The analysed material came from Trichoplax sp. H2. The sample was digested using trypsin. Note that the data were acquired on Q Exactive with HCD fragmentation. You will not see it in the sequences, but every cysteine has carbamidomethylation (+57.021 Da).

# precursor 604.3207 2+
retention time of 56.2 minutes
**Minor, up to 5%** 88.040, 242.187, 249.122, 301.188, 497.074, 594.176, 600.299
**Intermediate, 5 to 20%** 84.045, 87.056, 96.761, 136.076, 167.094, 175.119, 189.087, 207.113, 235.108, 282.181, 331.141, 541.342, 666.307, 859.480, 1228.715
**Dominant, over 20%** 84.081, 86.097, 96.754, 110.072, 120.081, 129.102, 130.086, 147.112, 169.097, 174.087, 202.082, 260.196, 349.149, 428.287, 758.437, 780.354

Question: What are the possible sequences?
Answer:
* NSFTSKDPAIK (confidence 99%)

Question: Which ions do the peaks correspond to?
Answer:
147.112  y(1)
260.196  y(2)
428.287  y(4)
758.437  y(7)
859.480  y(8)
202.082  b(2)
349.149  b(3)
780.354  b(7)
129.102  y(1)-H2O
130.086  y(1)-NH3
242.187  y(2)-H2O
331.141  b(3)-H2O
87.056  a(1)
174.087  a(2)
169.097  int. PA
189.087  int. TS
207.113  int. SF-CO
235.108  int. SF
249.122  int. FT
282.181  int. PAI
84.081  immonium K-NH3
86.097  immonium L/I
88.040  immonium D
120.081  immonium F